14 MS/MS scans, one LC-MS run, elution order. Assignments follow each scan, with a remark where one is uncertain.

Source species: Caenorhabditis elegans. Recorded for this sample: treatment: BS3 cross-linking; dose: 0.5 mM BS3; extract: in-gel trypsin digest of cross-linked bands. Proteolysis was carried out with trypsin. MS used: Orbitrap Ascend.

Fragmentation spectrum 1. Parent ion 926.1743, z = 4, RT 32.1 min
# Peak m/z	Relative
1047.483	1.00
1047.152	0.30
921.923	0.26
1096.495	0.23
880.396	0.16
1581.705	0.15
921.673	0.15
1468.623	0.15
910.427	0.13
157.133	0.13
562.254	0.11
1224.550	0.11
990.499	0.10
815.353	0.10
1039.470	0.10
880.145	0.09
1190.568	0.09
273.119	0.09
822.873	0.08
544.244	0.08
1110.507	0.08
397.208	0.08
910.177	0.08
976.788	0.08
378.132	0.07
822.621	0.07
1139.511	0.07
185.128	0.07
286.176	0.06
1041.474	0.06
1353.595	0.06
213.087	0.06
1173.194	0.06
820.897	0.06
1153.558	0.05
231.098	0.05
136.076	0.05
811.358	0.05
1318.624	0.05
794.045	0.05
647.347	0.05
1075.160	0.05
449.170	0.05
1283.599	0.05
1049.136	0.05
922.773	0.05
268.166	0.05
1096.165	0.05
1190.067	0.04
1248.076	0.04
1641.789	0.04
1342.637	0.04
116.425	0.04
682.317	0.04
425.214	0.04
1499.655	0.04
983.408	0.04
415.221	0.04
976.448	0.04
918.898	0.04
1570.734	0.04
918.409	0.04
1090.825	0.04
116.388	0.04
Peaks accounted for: y5 at 647.35 | y9 at 990.50 | y10 at 1153.56 | y15++ at 820.90 | y19++ at 1047.48 | y21++ at 1190.07 | y24++ at 1318.62 | y26+++ at 976.45 | y28+++ at 1047.15 | y29+++ at 1096.17 | b2 at 185.13 | b3 at 286.18 | b4 at 415.22 | b5 at 562.25 | b3-H2O at 268.17 | b4-H2O at 397.21 | b5-H2O at 544.24 | a2 at 157.13 | p-NH3++++ at 921.67 | internal PD at 213.09 | internal TE at 231.10 | internal TEM(ox) at 378.13 | Imm-Y at 136.08 | p-NH3++++ 13C at 921.92 | y26+++ 13C at 976.79 | y29+++ 13C at 1096.50 | y21++ 13C at 1190.57
Peptide call: ALTEM(ox)PDYQAADERPNNQPTTSTYGTANTENRK isolated at M+1 10%; else ALTEM(ox)PDYQAADERPNN(deam)QPTTSTYGTANTENRK 10%; else ALTEM(ox)PDYQAADERPN(deam)NQPTTSTYGTANTENRK 10%

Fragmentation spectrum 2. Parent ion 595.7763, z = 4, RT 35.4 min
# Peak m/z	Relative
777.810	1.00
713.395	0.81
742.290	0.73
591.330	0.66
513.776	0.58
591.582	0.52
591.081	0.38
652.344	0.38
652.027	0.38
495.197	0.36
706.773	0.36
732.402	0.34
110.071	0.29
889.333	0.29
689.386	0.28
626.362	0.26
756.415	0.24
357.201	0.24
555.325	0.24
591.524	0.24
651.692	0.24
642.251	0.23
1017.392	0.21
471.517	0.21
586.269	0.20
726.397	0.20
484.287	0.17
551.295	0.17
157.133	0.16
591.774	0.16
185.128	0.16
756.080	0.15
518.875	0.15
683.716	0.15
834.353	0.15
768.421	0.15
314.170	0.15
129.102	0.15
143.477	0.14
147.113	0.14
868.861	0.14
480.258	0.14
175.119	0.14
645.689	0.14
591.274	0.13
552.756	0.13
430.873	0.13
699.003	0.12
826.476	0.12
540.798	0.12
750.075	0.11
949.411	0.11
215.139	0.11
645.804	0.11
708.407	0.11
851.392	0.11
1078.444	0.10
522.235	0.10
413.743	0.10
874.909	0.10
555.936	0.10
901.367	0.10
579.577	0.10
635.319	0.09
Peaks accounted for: y1 at 147.11 | y4 at 484.29 | y5 at 555.33 | y6 at 626.36 | y7 at 713.40 | y7++ at 357.20 | y8 at 826.48 | y8++ at 413.74 | b7 at 889.33 | b8 at 1017.39 | b10++ at 642.25 | b11++ at 706.77 | b11+++ at 471.52 | b12++ at 742.29 | b12+++ at 495.20 | b13++ at 777.81 | b13+++ at 518.88 | b14++ at 834.35 | y1-H2O at 129.10 | b15-H2O++ at 868.86 | p-H2O++++ at 591.27 | p-NH3++++ at 591.52 | internal AL-CO at 157.13 | internal AL at 185.13 | Imm-H at 110.07 | p-NH3++++ 13C at 591.77
Peptide call: (+26)-MEESRDDQHEEAALSAAHLSK 75%

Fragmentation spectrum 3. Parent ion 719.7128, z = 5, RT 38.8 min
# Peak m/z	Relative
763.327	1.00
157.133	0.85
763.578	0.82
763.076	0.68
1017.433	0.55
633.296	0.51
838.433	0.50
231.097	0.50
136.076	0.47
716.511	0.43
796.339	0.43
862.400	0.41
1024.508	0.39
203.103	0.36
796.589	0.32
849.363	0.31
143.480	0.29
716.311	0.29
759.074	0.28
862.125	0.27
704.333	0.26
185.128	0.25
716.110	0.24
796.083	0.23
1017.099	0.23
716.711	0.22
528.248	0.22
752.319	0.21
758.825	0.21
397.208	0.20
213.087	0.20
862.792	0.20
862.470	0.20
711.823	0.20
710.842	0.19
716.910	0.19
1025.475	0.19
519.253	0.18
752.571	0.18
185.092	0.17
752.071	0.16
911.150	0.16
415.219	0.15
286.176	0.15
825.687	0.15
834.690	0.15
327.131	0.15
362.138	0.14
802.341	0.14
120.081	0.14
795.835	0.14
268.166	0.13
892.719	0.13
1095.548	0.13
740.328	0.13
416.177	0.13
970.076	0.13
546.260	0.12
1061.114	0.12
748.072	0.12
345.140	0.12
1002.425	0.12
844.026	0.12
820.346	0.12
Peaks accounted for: y4 at 519.25 | y5 at 633.30 | y6 at 704.33 | y8 at 862.40 | y22+++ at 825.69 | y23+++ at 849.36 | y27+++ at 1017.10 | b2 at 185.13 | b3 at 286.18 | b4 at 415.22 | b5 at 546.26 | b3-H2O at 268.17 | b4-H2O at 397.21 | b5-H2O at 528.25 | b7-H2O at 740.33 | a2 at 157.13 | p-H2O^5 at 716.11 | p-NH3^5 at 716.31 | internal NTE-H2O at 327.13 | internal NTE at 345.14 | internal TEM at 362.14 | internal ANTE at 416.18 | Imm-Y at 136.08 | p-NH3^5 13C at 716.51 | p-NH3^5 13C2 at 716.71 | p-NH3^5 13C3 at 716.91 | y27+++ 13C at 1017.43
Peptide call: ALTEMPDYQAADERPNNQPTTSTYGTANTENR plus a calcium ion in place of two protons (+37.947 Da), site not determined 40%

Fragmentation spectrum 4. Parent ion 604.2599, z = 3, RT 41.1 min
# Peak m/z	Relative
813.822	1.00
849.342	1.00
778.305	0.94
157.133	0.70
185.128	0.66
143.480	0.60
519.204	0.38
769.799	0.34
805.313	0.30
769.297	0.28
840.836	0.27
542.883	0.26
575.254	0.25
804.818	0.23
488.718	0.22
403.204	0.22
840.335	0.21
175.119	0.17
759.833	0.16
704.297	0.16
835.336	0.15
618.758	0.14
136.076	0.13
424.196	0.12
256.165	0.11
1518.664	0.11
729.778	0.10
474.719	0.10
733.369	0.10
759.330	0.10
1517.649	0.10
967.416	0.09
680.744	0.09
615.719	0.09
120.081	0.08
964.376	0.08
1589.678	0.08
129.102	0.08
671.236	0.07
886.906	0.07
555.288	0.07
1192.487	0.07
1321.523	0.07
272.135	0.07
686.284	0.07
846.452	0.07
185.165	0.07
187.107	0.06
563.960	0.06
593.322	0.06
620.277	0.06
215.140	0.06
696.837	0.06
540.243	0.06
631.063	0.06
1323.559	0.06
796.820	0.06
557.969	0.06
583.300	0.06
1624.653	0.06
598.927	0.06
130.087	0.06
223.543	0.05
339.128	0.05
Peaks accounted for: y1 at 175.12 | y3 at 403.20 | y5 at 575.25 | y6 at 704.30 | y7 at 835.34 | y8 at 964.38 | y10++ at 615.72 | y12++ at 729.78 | y13++ at 778.31 | y13+++ at 519.20 | y14++ at 813.82 | y14+++ at 542.88 | y15++ at 849.34 | b2 at 185.13 | b3 at 256.17 | y2-NH3 at 272.14 | y6-H2O at 686.28 | y11-H2O++ at 671.24 | y13-H2O++ at 769.30 | y13-NH3++ at 769.80 | y14-H2O++ at 804.82 | y14-NH3++ at 805.31 | y15-H2O++ at 840.34 | y15-NH3++ at 840.84 | a2 at 157.13
Peptide call: LAAPVEVEEMEGDNNR with a potassium ion in place of a proton (+37.956 Da); the site is not settled 90%

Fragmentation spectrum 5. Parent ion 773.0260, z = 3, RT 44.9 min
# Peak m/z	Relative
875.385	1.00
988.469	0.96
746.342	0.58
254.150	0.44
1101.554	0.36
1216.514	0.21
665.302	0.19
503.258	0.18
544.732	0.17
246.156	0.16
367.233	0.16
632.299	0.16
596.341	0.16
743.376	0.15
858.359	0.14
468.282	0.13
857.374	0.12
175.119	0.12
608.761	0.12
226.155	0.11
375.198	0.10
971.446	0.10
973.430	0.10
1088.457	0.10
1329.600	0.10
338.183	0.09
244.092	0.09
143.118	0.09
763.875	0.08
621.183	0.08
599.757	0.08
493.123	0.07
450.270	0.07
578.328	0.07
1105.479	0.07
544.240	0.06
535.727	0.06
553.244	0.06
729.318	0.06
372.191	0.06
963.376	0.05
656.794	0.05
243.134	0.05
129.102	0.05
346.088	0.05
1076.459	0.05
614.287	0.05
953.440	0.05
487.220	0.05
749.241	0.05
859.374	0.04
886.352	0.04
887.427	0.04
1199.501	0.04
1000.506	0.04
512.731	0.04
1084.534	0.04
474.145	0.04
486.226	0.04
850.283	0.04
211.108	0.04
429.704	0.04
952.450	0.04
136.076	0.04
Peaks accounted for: y1 at 175.12 | y2 at 246.16 | y3 at 375.20 | y4 at 503.26 | y5 at 632.30 | y6 at 746.34 | y7 at 875.39 | y8 at 988.47 | y9 at 1101.55 | b2 at 254.15 | b3 at 367.23 | b4 at 468.28 | b5 at 596.34 | b6 at 743.38 | b8 at 973.43 | b9 at 1088.46 | b10 at 1216.51 | b11 at 1329.60 | y4-NH3 at 486.23 | y5-H2O at 614.29 | y6-NH3 at 729.32 | y7-H2O at 857.37 | y7-NH3 at 858.36 | y8-NH3 at 971.45 | y9-NH3 at 1084.53 | b4-H2O at 450.27 | b5-H2O at 578.33 | a2 at 226.16 | internal LE at 243.13 | internal DQ at 244.09 | internal DDD at 346.09 | internal DDDQ at 474.15 | internal M(ox)DDD at 493.12
Peptide call: (+26)-VQLTQM(ox)DDDQLLENEQEAR 75%

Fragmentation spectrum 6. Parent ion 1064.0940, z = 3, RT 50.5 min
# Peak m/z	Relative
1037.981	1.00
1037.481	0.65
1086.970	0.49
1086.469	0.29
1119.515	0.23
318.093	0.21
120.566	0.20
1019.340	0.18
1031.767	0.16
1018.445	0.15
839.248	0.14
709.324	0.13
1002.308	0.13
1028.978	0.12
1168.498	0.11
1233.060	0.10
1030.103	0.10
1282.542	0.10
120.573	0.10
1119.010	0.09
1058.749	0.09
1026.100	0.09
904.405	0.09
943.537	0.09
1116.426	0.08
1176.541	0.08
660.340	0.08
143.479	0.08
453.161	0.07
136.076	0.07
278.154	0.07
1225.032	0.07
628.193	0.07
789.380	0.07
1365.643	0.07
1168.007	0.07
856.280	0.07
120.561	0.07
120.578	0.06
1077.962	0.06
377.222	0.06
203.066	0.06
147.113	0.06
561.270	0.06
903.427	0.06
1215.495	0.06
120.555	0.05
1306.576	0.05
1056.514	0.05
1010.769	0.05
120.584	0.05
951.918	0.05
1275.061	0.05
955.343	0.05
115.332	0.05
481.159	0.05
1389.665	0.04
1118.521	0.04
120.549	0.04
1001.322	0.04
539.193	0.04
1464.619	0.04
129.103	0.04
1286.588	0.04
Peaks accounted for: y1 at 147.11 | y2 at 278.15 | y3 at 377.22 | y9 at 1116.43 | y10 at 1215.50 | y16++ at 951.92 | y19++ at 1086.47 | y20++ at 1168.01 | y21++ at 1225.03 | b2 at 203.07 | b3 at 318.09 | b4 at 481.16 | b5 at 628.19 | b7 at 856.28 | b8 at 1019.34 | y1-H2O at 129.10 | y5-H3PO4 at 561.27 | y6-H3PO4 at 660.34 | y7-H3PO4 at 789.38 | y8-H3PO4 at 904.41 | y9-H3PO4 at 1018.45 | y12-H3PO4 at 1365.64 | y19-H3PO4++ at 1037.48 | y19-NH3++ at 1077.96 | y20-H3PO4++ at 1119.01 | y22-H3PO4++ at 1233.06 | y23-H3PO4++ at 1306.58 | b7-NH3 at 839.25 | b8-CH4SO at 955.34 | b8-H2O at 1001.32 | b8-NH3 at 1002.31 | a4 at 453.16 | internal YM(ox)NN at 539.19 | Imm-Y at 136.08 | y19-H3PO4++ 13C at 1037.98 | y19++ 13C at 1086.97 | y20-H3PO4++ 13C at 1119.52
Peptide call: SDDYM(ox)NNYPGDRPADFTVNDEVS(ph)DVMK 98%
PTMs: oxidation on M5 and phosphorylation on S23 | Elemental formula: C130H193N34O54PS2 | Backbone bonds with an ion: 13 of 26

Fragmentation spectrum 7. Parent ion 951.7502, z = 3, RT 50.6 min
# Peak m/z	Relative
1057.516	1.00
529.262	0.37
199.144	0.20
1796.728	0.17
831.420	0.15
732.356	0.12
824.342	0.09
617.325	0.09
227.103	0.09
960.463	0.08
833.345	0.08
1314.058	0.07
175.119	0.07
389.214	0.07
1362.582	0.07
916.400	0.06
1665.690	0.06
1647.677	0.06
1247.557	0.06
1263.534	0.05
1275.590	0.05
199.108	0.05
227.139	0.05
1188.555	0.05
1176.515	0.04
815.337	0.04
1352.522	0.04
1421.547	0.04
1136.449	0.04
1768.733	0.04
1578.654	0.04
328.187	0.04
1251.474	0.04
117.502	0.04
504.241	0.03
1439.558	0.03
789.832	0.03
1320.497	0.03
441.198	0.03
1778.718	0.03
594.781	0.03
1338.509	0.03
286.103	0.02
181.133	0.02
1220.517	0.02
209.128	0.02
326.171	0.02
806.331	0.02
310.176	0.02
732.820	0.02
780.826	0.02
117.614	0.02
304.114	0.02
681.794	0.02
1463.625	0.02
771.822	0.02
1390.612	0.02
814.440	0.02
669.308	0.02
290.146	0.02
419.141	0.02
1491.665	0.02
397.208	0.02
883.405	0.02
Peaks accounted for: y1 at 175.12 | y2 at 290.15 | y3 at 389.21 | y4 at 504.24 | y5 at 617.33 | y6 at 732.36 | y7 at 831.42 | y8 at 960.46 | y9 at 1057.52 | y9++ at 529.26 | y10 at 1188.56 | y10++ at 594.78 | y11 at 1275.59 | y12 at 1390.61 | y13 at 1491.67 | y22++ at 1263.53 | y23++ at 1314.06 | b2 at 227.14 | b3 at 328.19 | b8 at 916.40 | b10 at 1176.52 | b11 at 1247.56 | b12 at 1362.58 | b12++ at 681.79 | b13 at 1463.63 | b14 at 1578.65 | b14++ at 789.83 | b15 at 1665.69 | b15++ at 833.35 | b16 at 1796.73 | b2-H2O at 209.13 | b3-H2O at 310.18 | b4-H2O at 397.21 | b14-H2O++ at 780.83 | b15-H2O at 1647.68 | b15-H2O++ at 824.34 | b16-H2O at 1778.72 | a2 at 199.14 | a16 at 1768.73 | internal PE-CO at 199.11 | internal PE at 227.10 | internal TSD-H2O at 286.10 | internal TSD at 304.11 | internal PEV at 326.17 | internal TSDD at 419.14 | internal PEVD at 441.20 | internal PEVDLD at 669.31
Peptide call: (ac)-ALTSDDDRPYADTDSMPEVDLDVDR 70%

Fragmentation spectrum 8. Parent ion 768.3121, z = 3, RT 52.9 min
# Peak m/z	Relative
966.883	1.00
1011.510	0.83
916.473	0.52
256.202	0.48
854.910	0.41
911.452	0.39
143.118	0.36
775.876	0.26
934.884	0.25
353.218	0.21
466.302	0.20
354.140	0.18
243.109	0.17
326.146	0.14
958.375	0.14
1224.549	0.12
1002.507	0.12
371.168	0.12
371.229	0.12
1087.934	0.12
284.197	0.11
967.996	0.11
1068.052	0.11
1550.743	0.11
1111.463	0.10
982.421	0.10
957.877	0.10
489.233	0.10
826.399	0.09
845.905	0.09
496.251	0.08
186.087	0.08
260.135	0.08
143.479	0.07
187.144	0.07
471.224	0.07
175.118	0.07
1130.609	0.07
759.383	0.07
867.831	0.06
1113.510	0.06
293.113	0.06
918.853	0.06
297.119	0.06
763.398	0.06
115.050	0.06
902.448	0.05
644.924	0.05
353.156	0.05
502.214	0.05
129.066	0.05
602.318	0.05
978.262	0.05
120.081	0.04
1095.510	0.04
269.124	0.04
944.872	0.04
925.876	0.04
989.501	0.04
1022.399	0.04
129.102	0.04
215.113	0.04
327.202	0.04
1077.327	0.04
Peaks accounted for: y7 at 978.26 | y8 at 1077.33 | b2 at 129.07 | b3 at 186.09 | b4 at 243.11 | b5 at 371.17 | b13 at 1113.51 | b5-H2O at 353.16 | b5-NH3 at 354.14 | b13-H2O at 1095.51 | a4 at 215.11
Peptide call: GAGGQPTTSDLGAIVEEEEM(ox)EE and a calcium ion in place of two protons (+37.947 Da), position not fixed by the fragments 40%

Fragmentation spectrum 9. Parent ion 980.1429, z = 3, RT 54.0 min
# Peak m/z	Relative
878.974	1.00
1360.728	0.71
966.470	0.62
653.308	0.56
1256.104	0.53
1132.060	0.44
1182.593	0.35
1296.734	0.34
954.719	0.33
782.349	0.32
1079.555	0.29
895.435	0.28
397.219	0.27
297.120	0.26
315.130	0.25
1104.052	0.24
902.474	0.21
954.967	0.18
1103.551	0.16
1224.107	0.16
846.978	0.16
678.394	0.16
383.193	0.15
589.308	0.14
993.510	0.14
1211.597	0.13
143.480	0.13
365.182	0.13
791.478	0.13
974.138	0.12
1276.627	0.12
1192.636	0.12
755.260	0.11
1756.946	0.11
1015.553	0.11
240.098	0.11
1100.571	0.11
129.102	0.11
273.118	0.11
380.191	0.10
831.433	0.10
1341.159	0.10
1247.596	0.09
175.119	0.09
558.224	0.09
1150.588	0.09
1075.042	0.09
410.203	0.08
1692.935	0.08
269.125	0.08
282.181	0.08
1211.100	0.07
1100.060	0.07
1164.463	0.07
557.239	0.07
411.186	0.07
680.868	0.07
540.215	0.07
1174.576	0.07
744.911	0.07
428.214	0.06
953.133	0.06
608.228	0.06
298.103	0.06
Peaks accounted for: none made
Peptide call: not identified

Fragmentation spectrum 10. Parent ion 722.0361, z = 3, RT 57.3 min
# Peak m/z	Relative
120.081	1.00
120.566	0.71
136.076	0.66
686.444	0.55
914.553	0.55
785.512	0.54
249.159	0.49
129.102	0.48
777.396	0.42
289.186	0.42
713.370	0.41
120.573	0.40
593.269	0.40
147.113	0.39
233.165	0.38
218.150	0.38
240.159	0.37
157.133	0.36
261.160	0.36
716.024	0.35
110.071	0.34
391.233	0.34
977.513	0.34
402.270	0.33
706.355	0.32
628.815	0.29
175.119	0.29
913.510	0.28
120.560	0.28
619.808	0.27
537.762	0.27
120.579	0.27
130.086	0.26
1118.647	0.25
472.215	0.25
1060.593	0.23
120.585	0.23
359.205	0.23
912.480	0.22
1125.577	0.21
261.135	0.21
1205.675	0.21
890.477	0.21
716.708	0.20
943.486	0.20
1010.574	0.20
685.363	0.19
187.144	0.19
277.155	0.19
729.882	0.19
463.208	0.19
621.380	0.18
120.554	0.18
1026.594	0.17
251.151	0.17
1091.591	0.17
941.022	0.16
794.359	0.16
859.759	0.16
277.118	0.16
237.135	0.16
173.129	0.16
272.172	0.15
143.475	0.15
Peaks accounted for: y1 at 175.12 | y3 at 359.21 | y5 at 593.27 | y6 at 706.36 | y7 at 777.40 | y8 at 890.48 | y9 at 977.51 | y17++ at 943.49 | b9++ at 537.76 | b13++ at 729.88 | y9-CH4SO at 913.51 | y10-CH4SO at 1026.59 | b2-H2O at 261.14 | b8-H2O++ at 472.22 | b11-H2O++ at 628.82 | b12-H2O++ at 685.36 | a2 at 251.15 | Imm-H at 110.07
Peptide call: (ac)-VHINGC(cam)HTLLSLALSM(ox)PSR 55%

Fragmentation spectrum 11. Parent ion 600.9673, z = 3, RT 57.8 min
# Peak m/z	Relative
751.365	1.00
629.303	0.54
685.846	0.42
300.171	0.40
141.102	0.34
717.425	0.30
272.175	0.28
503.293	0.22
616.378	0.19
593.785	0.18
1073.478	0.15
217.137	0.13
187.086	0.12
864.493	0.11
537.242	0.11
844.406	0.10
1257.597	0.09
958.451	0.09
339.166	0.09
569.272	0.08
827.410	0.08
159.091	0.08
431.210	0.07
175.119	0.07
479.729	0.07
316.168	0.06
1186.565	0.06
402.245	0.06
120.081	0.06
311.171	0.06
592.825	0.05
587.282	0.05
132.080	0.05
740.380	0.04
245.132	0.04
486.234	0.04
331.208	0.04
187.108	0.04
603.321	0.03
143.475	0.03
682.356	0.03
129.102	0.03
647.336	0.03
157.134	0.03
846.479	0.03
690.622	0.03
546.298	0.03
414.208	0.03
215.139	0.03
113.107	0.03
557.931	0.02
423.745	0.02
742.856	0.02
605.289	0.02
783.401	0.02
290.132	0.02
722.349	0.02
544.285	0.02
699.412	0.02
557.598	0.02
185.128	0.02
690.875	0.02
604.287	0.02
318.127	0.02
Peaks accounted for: y1 at 175.12 | y5 at 546.30 | y6 at 740.38 | y7 at 827.41 | y7++ at 414.21 | y8 at 958.45 | y8++ at 479.73 | y9 at 1073.48 | y9++ at 537.24 | y10 at 1186.57 | y10++ at 593.79 | y11 at 1257.60 | y11++ at 629.30 | y12++ at 685.85 | y13++ at 751.37 | y14++ at 844.41 | b2 at 300.17 | b3 at 431.21 | y13-NH3++ at 742.86 | a2 at 272.18 | internal IA-CO at 157.13 | internal IA at 185.13 | internal MI-CO at 217.14 | internal MI at 245.13 | internal WM-CO at 290.13 | internal MIA at 316.17 | internal WM at 318.13 | Imm-W at 159.09
Peptide call: LWMIALDMSH(cam)GINSR 40%

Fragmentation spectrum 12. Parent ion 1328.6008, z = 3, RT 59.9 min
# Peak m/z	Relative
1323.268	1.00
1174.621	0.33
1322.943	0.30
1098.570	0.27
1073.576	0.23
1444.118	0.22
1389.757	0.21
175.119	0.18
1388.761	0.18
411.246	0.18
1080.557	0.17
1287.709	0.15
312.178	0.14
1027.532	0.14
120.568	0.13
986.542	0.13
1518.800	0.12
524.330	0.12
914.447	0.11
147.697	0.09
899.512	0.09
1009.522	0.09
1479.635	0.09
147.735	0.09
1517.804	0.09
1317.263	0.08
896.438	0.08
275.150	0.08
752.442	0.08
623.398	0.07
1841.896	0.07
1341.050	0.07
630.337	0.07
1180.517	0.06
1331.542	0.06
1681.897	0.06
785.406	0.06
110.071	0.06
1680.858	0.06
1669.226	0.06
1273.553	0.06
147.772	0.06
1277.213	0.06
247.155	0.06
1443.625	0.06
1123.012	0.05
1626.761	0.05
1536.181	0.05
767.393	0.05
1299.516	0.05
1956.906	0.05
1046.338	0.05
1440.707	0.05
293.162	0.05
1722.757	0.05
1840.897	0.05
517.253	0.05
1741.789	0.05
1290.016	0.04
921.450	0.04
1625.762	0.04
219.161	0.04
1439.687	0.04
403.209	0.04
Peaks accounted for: y1 at 175.12 | y2 at 312.18 | y3 at 411.25 | y4 at 524.33 | y5 at 623.40 | y6 at 752.44 | y7 at 899.51 | y8 at 986.54 | y9 at 1073.58 | y10 at 1174.62 | y11 at 1287.71 | y12 at 1388.76 | y13 at 1517.80 | y14 at 1680.86 | y15 at 1840.90 | y24++ at 1443.63 | b2 at 293.16 | b6 at 785.41 | b7 at 914.45 | b8 at 1027.53 | b9 at 1098.57 | b12 at 1439.69 | b14 at 1625.76 | b2-H2O at 275.15 | b3-H2O at 403.21 | b4-H2O at 517.25 | b5-H2O at 630.34 | b6-H2O at 767.39 | b7-H2O at 896.44 | b8-H2O at 1009.52 | b9-H2O at 1080.56 | b15-H2O at 1722.76 | b21-NH3++ at 1290.02 | Imm-H at 110.07 | y12 13C at 1389.76 | y13 13C at 1518.80 | b14 13C at 1626.76 | y15 13C at 1841.90
Peptide call: (ac)-LHQNLHELAPEDADDC(cam)QDC(cam)YETLTSSFEVIVHR 85%
PTMs: acetylation on the N-terminus, carbamidomethylation on C16 and carbamidomethylation on C19 | Elemental formula: C169H255N47O61S2 | Backbone bonds with an ion: 22 of 32

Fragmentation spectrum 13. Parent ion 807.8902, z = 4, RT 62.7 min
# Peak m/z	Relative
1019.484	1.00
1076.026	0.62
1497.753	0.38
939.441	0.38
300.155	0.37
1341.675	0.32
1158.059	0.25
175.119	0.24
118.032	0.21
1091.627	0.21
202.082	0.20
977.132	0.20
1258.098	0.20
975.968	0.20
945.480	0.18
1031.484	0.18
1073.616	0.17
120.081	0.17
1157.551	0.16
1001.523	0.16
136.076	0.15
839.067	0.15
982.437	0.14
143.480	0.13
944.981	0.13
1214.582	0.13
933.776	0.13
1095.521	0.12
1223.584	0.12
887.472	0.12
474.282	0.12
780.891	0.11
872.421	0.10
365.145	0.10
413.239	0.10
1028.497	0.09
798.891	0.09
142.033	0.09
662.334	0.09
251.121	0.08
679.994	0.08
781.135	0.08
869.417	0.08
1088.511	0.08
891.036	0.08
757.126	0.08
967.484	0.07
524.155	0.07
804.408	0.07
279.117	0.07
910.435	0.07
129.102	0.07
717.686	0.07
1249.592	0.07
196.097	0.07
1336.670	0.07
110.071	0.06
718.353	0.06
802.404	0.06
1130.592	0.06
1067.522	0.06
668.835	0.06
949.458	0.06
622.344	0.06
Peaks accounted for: y1 at 175.12 | y3 at 474.28 | y7 at 887.47 | y9 at 1130.59 | y10++ at 622.34 | y17++ at 975.97 | y18++ at 1019.48 | y18+++ at 679.99 | y19++ at 1076.03 | y19+++ at 717.69 | y20++ at 1157.55 | y21++ at 1214.58 | y22++ at 1258.10 | y22+++ at 839.07 | y24+++ at 910.44 | y25+++ at 939.44 | y26+++ at 977.13 | b3 at 300.16 | b4 at 413.24 | y11-NH3 at 1341.68 | y19-NH3++ at 1067.52 | y22-NH3++ at 1249.59 | internal SN at 202.08 | internal SNY at 365.15 | Imm-H at 110.07 | Imm-Y at 136.08 | y20++ 13C at 1158.06
Peptide call: ADLLSDVSNYISADDT(-h2o)AHDLKDANIDWLR 25%; else ADLLSDVSNYISAD(-h2o)DTAHDLKDANIDWLR 20%; else ADLLSDVSNYISADD(-h2o)TAHDLKDANIDWLR 20%; else ADLLSDVSNYISADDTAHD(-h2o)LKDANIDWLR 15%

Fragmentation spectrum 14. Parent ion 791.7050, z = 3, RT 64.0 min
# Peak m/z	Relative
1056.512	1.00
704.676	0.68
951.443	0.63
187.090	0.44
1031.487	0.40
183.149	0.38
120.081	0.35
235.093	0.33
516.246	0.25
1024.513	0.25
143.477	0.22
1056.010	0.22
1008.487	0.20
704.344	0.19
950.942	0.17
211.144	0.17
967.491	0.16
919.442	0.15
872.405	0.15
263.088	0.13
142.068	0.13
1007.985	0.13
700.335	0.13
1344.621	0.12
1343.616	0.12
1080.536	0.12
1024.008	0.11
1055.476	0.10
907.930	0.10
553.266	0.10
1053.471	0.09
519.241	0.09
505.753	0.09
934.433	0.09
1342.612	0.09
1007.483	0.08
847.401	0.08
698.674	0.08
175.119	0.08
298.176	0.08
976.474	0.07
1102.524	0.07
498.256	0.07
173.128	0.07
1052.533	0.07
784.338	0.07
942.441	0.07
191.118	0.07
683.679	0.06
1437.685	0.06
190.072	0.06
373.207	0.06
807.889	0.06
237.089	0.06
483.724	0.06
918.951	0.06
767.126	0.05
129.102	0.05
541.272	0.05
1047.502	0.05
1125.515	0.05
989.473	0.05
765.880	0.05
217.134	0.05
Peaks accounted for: y5 at 553.27 | y6 at 700.34 | y7 at 847.40 | y8 at 934.43 | y9 at 1031.49 | y9++ at 516.25 | y10 at 1102.52 | y18++ at 950.94 | y19++ at 1007.48 | y20++ at 1056.01 | y20+++ at 704.34 | b2 at 263.09 | b10 at 1053.47 | b13 at 1342.61 | y1-H2O at 129.10 | y9-CH4SO at 967.49 | y20-CH4SO++ at 1024.01 | y20-NH3++ at 1047.50 | a2 at 235.09 | internal PLS at 298.18 | Imm-F at 120.08 | y19++ 13C at 1007.99 | y19++ 13C2 at 1008.49 | y20-CH4SO++ 13C at 1024.51 | b13 13C at 1343.62 | b13 13C2 at 1344.62
Peptide call: MMPLSAEISAFAAPSFFSAM(ox)TK + a sodium ion in place of a proton (+21.982 Da) (site open) 40%